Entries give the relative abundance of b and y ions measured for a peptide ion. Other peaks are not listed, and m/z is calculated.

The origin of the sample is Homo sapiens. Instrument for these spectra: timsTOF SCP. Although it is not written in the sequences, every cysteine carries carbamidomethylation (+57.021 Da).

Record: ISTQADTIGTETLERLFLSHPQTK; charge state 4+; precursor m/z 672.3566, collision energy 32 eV
• 237.14, 17 <y4++>
• 248.16, 13 <y2>
• 305.67, 21 <y5++>
• 376.22, 9 <y3>
• 430.23, 12 <b4>
• 473.27, 100 <y4>
• 479.26, 8 <y8++>
• 501.27, 14 <b5>
• 610.33, 12 <y5>
• 613.85, 21 <y10++>
• 616.29, 25 <b6>
• 678.38, 8 <y11++>
• 697.36, 8 <y6>
• 717.34, 19 <b7>
• 734.92, 20 <y12++>
• 785.44, 20 <y13++>
• 810.45, 18 <y7>
• 830.43, 5 <b8>
• 849.96, 28 <y14++>
• 865.45, 12 <b16++>
• 887.45, 13 <b9>
• 900.49, 28 <y15++>
• 929.00, 76 <y16++>
• 957.52, 5 <y8>
• 985.54, 13 <y17++>
• 1036.06, 18 <y18++>
• 1093.58, 19 <y19++>
• 1117.54, 10 <b11>
• 1129.09, 5 <y20++>
• 1218.58, 2 <b12>
• 1226.70, 12 <y10>

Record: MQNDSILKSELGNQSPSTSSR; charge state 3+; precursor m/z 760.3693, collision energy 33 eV
• 260.11, 28 <b2>
• 262.15, 26 <y2>
• 269.14, 36 <y5++>
• 317.66, 55 <y6++>
• 349.18, 33 <y3>
• 361.18, 58 <y7++>
• 374.15, 24 <b3>
• 425.21, 100 <y8++>
• 450.23, 6 <y4>
• 482.23, 49 <y9++>
• 489.18, 6 <b4>
• 509.26, 59 <b9++>
• 510.74, 34 <y10++>
• 537.26, 29 <y5>
• 567.28, 32 <y11++>
• 573.78, 22 <b10++>
• 576.21, 45 <b5>
• 634.32, 63 <y6>
• 675.32, 35 <y13++>
• 689.29, 20 <b6>
• 715.85, 35 <b13++>
• 721.35, 49 <y7>
• 739.37, 31 <y14++>
• 779.88, 26 <b14++>
• 795.91, 40 <y15++>
• 802.38, 22 <b7>
• 823.40, 45 <b15++>
• 849.41, 25 <y8>
• 852.45, 34 <y16++>
• 895.97, 35 <y17++>
• 930.47, 18 <b8>
• 953.48, 32 <y18++>
• 963.45, 27 <y9>
• 1010.50, 73 <y19++>
• 1020.47, 29 <y10>
• 1133.55, 34 <y11>

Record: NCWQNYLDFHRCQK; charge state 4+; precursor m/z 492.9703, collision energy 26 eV
• 275.08, 44 <b2>
• 296.16, 32 <y4++>
• 364.68, 33 <y5++>
• 435.20, 21 <y3>
• 438.22, 73 <y6++>
• 461.16, 46 <b3>
• 495.73, 100 <y7++>
• 552.27, 64 <y8++>
• 589.22, 14 <b4>
• 591.30, 21 <y4>
• 633.81, 33 <y9++>
• 690.83, 71 <y10++>
• 703.26, 32 <b5>
• 728.36, 28 <y5>
• 866.33, 20 <b6>
• 875.43, 44 <y6>
• 990.46, 21 <y7>

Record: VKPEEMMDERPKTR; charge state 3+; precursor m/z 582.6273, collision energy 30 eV
• 393.73, 100 <y6++>
• 501.31, 77 <y4>
• 582.29, 52 <y9++>
• 583.31, 96 <b5>
• 646.81, 43 <y10++>
• 657.42, 35 <y5>
• 711.33, 76 <y11++>
• 759.86, 92 <y12++>
• 786.46, 19 <y6>
• 901.48, 32 <y7>

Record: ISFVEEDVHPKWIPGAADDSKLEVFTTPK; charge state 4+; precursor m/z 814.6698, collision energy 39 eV
• 244.17, 73 <y2>
• 345.21, 30 <y3>
• 348.19, 55 <b3>
• 411.22, 9 <y7++>
• 446.26, 8 <y4>
• 447.26, 40 <b4>
• 575.33, 46 <y10++>
• 593.33, 67 <y5>
• 690.36, 97 <y12++>
• 692.40, 42 <y6>
• 734.37, 35 <b12++>
• 820.37, 22 <b7>
• 821.44, 66 <y7>
• 838.43, 78 <y16++>
• 839.44, 62 <b14++>
• 894.97, 8 <y17++>
• 934.52, 32 <y8>
• 988.01, 100 <y18++>
• 1100.59, 48 <y20++>

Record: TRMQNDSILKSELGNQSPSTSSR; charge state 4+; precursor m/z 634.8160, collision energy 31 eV
• 262.15, 9 <y2>
• 317.66, 100 <y6++>
• 349.18, 11 <y3>
• 361.18, 39 <y7++>
• 373.67, 76 <b6++>
• 389.20, 25 <b3>
• 450.23, 32 <y4>
• 473.72, 75 <b8++>
• 517.26, 27 <b4>
• 537.26, 32 <y5>
• 631.30, 32 <b5>
• 634.32, 66 <y6>
• 721.35, 53 <y7>
• 746.33, 40 <b6>
• 758.89, 26 <b13++>
• 833.36, 48 <b7>
• 844.43, 26 <b15++>
• 953.48, 6 <y18++>
• 1059.53, 32 <b9>

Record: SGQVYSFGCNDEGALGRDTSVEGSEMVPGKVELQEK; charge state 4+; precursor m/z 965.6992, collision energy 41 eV
• 273.12, 64 <b3>
• 372.19, 53 <b4>
• 514.29, 84 <y9++>
• 517.30, 100 <y4>
• 535.25, 27 <b5>
• 622.28, 33 <b6>
• 646.34, 58 <y5>
• 745.41, 25 <y6>
• 769.35, 40 <b7>
• 830.42, 70 <y15++>
• 930.53, 35 <y8>
• 1027.58, 66 <y9>
• 1031.50, 58 <y19++>

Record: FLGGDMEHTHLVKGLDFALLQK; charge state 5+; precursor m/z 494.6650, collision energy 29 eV
• 261.16, 100 <b2>
• 275.17, 74 <y2>
• 388.26, 53 <y3>
• 501.34, 81 <y4>
• 566.84, 56 <y10++>
• 572.38, 21 <y5>
• 719.45, 60 <y6>
• 750.31, 35 <b7>